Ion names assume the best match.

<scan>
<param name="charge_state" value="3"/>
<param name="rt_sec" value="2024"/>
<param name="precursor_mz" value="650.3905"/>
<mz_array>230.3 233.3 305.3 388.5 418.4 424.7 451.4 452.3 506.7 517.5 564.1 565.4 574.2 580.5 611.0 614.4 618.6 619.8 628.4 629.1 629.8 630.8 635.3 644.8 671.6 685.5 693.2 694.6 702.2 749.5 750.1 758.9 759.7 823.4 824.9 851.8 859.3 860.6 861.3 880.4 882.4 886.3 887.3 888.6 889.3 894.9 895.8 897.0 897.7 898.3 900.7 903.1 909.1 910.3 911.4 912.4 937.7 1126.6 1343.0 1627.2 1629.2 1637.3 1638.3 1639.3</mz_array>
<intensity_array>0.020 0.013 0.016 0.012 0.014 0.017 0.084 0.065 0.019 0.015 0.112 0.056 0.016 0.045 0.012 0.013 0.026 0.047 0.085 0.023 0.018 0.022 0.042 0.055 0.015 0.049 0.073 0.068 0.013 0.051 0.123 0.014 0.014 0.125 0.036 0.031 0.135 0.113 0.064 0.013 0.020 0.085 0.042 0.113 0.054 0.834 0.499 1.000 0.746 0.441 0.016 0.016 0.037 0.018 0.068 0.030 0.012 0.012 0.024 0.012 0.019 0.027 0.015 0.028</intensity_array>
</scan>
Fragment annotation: {"y1": 451.4, "y2": 580.5, "y4²⁺": 564.1, "y5²⁺": 628.4, "y6²⁺": 693.2, "y7²⁺": 749.5, "b1": 452.3, "b2": 565.4, "b3": 694.6, "b4": 823.4, "b6²⁺": 685.5, "b7²⁺": 750.1}
Matches: {"[TMTpro]-FIEENK[TMTpro]EK[TMTpro]": "fairly high, 90%"}
Elemental formula: C70[13C]21H148N14[15N]6O25 | Precursor error: +2.3 ppm | Share of listed intensity explained: 16% | Cleavages seen: 6 of 7 | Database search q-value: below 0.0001 | Observed mass: 1948.150 Da

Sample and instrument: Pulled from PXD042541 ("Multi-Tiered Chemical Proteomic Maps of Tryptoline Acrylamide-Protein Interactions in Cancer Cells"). The sample originates from Homo sapiens. Experimental condition: strain: Ramos; material: cells. The digesting enzyme was trypsin. Fragmentation technique: CID. Fragment m/z values are accurate only to about 0.5.